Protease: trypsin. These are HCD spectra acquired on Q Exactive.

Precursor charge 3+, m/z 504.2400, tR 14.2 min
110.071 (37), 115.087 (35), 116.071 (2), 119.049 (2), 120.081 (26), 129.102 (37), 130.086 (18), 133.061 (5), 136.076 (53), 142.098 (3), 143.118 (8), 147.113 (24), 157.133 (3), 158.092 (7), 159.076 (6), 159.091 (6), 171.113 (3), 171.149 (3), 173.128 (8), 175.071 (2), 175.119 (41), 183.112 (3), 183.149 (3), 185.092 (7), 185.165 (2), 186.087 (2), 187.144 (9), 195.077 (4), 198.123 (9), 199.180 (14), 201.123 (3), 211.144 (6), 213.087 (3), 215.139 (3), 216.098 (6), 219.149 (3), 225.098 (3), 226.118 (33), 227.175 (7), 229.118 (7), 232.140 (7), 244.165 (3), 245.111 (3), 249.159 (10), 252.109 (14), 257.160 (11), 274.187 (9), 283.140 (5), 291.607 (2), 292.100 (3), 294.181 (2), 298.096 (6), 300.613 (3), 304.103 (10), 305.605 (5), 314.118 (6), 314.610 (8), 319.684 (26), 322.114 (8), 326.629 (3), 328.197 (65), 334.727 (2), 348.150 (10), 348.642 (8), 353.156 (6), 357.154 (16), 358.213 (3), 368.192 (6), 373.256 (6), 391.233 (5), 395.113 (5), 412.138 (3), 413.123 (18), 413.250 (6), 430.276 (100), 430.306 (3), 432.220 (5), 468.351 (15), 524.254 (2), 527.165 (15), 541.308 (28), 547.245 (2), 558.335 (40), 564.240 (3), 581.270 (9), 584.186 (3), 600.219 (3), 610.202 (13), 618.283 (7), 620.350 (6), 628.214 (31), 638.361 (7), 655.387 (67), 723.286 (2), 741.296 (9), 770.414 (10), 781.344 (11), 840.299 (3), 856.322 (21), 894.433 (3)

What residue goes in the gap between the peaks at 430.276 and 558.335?
The gap amounts to 128.059; the matching residue is glutamine (Q) at residue mass 128.059.

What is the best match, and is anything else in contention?
1. DC[+57.0215]HNTLDPQGVVR (prob. 99%)

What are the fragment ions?
110.07 → imm(H)
158.09 → y1-NH3
175.12 → y1
185.09 → DP-CO internal
186.09 → QG internal
187.14 → TL-CO internal
198.12 → PQ-CO internal
201.12 → LD-CO internal
213.09 → DP internal
215.14 → TL internal
216.10 → NT internal
226.12 → PQ internal
229.12 → LD internal
252.11 → HN internal
257.16 → y2-NH3
274.19 → y2
283.14 → PQG internal
298.10 → C[+57.0215]H internal
305.61 → b5-H2O 2+
314.61 → b5 2+
319.68 → y6-NH3 2+
328.20 → y6 2+
353.16 → HNT internal
373.26 → y3
395.11 → b3-H2O
412.14 → C[+57.0215]HN internal
413.12 → b3
413.25 → y4-NH3
430.28 → y4
527.17 → b4
541.31 → y5-NH3
558.34 → y5
600.22 → a5
610.20 → b5-H2O
628.21 → b5
638.36 → y6-NH3
655.39 → y6
723.29 → b6-H2O
741.30 → b6
770.41 → y7
856.32 → b7

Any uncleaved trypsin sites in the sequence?
None present.

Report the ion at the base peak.
m/z 430.276 is labelled y4, which refers to the last 4 residues (GVVR), charge 1+.

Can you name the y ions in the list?
y1, y2, y3, y4, y5, y6 and y7.

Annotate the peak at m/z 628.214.
m/z: 628.214 | Ion: b5 | Description: the first 5 residues (DCHNT), charge 1+